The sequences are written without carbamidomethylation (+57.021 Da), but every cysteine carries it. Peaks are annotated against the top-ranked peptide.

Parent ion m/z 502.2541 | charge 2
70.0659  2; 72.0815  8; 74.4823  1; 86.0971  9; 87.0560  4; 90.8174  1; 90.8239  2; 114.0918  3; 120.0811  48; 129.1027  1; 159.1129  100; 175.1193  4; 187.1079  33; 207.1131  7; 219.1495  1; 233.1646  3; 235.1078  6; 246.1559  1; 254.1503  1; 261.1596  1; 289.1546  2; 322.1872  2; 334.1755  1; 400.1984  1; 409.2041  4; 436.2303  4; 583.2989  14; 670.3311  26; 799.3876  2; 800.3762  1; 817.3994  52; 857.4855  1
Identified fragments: 175.1193 y1+ +R | 322.1872 y2+ +F | 436.2303 y3+ +N | 583.2989 y4+ +F | 670.3311 y5+ +S | 817.3994 y6+ +F | 409.2041 y6++ | 187.1079 b2+ +SV | 334.1755 b3+ +F | 799.3876 y6-H2O+ | 800.3762 y6-NH3+ | 400.1984 y6-H2O++ | 159.1129 a2+ | 207.1131 int FS-CO | 235.1078 int FS | 72.0815 imm. V | 87.0560 imm. N | 120.0811 imm. F
Peptide call: SVFSFNFR (prob. 99%)
Chemical formula: C48H66N12O12
Mass error: +1.3 ppm
Intensity explained: 91%
Observed mass: 1002.494 Da

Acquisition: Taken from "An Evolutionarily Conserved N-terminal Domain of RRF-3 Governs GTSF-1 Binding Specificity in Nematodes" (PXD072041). The study covers Caenorhabditis briggsae and Pristionchus pacificus. Sample details: material: whole animals (gravid adults); genotype: wild type; treatment: IgG control (rabbit IgG); time: adult; extract: immunoprecipitation. The peptides come from proteins digested with trypsin. Mass spectrometer Q Exactive Plus, fragmentation HCD.